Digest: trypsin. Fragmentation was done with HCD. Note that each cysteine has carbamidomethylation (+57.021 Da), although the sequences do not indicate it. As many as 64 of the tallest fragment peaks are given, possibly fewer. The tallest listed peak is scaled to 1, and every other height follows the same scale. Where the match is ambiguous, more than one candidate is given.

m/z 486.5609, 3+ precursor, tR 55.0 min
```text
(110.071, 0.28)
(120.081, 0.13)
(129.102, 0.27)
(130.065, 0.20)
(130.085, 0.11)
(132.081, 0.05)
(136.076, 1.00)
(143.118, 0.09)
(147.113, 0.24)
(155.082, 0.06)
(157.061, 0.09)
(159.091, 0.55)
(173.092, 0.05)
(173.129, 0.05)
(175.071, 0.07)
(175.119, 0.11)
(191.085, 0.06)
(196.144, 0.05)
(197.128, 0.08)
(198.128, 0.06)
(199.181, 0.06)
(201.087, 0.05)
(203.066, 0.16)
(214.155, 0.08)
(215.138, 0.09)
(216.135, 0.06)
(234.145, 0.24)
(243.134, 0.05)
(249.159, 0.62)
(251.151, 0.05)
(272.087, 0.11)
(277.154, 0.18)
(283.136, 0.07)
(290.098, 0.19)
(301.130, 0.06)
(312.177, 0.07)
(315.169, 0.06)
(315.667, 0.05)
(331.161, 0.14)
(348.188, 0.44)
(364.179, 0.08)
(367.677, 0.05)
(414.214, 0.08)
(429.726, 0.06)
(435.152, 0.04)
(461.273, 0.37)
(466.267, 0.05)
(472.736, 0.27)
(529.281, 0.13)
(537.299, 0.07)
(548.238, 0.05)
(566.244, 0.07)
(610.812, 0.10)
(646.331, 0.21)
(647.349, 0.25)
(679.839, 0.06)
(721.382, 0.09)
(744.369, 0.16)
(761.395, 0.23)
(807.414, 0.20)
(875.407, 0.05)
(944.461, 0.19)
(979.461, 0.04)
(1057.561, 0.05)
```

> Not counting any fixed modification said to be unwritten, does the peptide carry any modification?
No, nothing to report.

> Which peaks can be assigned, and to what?
mz,ion
147.11,y1
234.15,y2
348.19,y3
461.27,y4
647.35,y5
761.40,y6
979.46,y8
277.15,b2
566.24,b5
129.10,y1-H2O
130.09,y1-NH3
216.14,y2-H2O
331.16,y3-NH3
315.17,y5-H2O²⁺
315.67,y5-NH3²⁺
744.37,y6-NH3
875.41,y7-NH3
548.24,b5-H2O
249.16,a2
175.07,internal SD-CO
203.07,internal SD
272.09,internal SDS-H2O
290.10,internal SDS
301.13,internal NW
414.21,internal NWL
136.08,Y immonium
159.09,W immonium

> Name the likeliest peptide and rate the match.
- YISDSMNWLNSK	near certain

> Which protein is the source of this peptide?
Heat shock 70 kDa protein 4L (Hspa4l, P48722, Mus musculus), residues 740 to 751.

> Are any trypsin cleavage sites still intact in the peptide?
None present.

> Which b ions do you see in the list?
b2 and b5.

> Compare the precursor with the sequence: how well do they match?
The calculated value is m/z 486.5625, and the resulting error is -3.3 ppm.